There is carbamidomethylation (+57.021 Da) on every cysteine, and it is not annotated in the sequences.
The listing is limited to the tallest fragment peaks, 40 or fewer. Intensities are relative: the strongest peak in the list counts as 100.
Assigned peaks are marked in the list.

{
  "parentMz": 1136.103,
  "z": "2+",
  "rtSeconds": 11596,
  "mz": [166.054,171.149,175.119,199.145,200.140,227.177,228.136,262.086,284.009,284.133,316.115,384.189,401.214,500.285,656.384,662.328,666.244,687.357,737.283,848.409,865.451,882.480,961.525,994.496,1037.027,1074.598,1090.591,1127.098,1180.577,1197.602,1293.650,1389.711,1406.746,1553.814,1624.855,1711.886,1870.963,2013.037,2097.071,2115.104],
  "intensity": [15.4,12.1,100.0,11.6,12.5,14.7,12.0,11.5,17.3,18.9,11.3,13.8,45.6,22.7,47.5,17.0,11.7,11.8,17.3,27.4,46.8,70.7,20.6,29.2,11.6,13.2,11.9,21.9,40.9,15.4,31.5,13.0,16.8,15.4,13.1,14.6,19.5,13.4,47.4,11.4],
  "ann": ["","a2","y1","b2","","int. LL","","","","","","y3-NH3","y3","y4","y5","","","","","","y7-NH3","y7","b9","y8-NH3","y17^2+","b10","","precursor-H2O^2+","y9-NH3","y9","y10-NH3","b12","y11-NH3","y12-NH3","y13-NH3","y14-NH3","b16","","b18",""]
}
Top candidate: VVACLSAFLLWEPERVPER
Confidence: good, 90%
PTMs: only the fixed ones
Calculated monoisotopic mass: 2270.1882 Da
Share of listed intensity explained: 76%
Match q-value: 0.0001
Residues whose order the peaks leave open: A3-L9, W11-E12, P13-E14, P17-E18

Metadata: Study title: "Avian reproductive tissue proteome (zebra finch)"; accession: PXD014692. The sample was prepared from Taeniopygia guttata. Conditions of this sample: run type: fraction series; extract: RIPA buffer protein extract, SDS-PAGE in-gel tryptic digest. The proteins were cleaved with trypsin. Precursors were fragmented using HCD; instrument: Q Exactive.